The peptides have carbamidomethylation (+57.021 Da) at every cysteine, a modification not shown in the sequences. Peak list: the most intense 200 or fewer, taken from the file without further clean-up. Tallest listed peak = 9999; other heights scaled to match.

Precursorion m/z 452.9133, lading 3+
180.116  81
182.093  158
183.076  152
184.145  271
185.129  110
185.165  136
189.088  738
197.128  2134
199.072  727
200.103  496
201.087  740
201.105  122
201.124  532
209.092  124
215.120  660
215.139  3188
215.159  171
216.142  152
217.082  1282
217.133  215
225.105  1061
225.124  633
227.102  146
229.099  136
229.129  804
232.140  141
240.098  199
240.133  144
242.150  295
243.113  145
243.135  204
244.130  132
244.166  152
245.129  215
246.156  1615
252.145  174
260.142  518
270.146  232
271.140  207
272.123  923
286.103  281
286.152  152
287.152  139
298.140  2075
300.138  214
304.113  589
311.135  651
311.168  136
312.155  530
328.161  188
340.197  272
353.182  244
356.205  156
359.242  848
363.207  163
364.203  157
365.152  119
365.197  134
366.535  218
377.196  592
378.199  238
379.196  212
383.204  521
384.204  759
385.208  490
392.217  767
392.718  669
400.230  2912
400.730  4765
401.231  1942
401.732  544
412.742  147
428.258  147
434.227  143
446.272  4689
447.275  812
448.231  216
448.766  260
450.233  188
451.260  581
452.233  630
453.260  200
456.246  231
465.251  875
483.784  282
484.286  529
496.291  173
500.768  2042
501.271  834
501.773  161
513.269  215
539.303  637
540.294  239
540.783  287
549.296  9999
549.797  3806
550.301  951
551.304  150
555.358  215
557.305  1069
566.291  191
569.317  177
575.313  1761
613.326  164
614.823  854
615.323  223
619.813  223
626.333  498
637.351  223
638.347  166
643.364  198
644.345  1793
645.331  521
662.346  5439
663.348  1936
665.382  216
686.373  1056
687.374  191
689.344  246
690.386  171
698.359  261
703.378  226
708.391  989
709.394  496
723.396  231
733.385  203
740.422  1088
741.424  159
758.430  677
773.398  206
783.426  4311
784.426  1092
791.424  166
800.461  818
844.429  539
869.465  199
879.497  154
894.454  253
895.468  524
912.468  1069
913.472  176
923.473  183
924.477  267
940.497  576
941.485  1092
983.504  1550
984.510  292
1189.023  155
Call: KMPAEPFRPAGR - 98%
Mods: none
Molecular formula: C60H97N19O15S
Precursor error: +3.6 ppm
Bonds covered: 6 of 11
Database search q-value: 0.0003
Taxon: Leishmania mexicana
Neutral mass: 1355.718 Da
Order taken from the database: K1-M2, P6-R8, P9-A10, G11-R12
Assignments: y2 = 232.140 | b2-NH3 = 243.113 | b2 = 260.142 | y3-NH3 = 286.152 | internal PAE = 298.140 | internal MPA = 300.138 | y10 3+ = 366.535 | y4-NH3 = 383.204 | y7-NH3 2+ = 392.217 | y7-NH3 2+ isotope = 392.718 | y4 = 400.230 | y7 2+ = 400.730 | internal PFR = 401.231 | y8-H2O 2+ = 456.246 | y8 2+ = 465.251 | y9 2+ = 500.768 | y9 2+ isotope = 501.271 | y9 2+ 2nd isotope = 501.773 | y5-NH3 = 539.303 | y10-H2O 2+ = 540.294 | y10-NH3 2+ = 540.783 | y10 2+ = 549.296 | y10 2+ isotope = 549.797 | y10 2+ 2nd isotope = 550.301 | internal PFRPA = 569.317 | y6-NH3 = 686.373 | y6-NH3 isotope = 687.374 | internal PAEPFR = 698.359 | y7-NH3 = 783.426 | y7-NH3 isotope = 784.426 | y8-NH3 = 912.468 | y8-NH3 isotope = 913.472 | y9-NH3 = 983.504 | y9-NH3 isotope = 984.510

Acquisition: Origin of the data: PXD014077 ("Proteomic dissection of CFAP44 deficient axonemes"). The origin of the sample is Leishmania mexicana MHOM/GT/2001/U1103. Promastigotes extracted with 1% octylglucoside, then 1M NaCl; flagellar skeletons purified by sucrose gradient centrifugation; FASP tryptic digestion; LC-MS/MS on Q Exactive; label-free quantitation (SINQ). Digestion enzyme: trypsin. How were the spectra acquired? On Q Exactive, using HCD.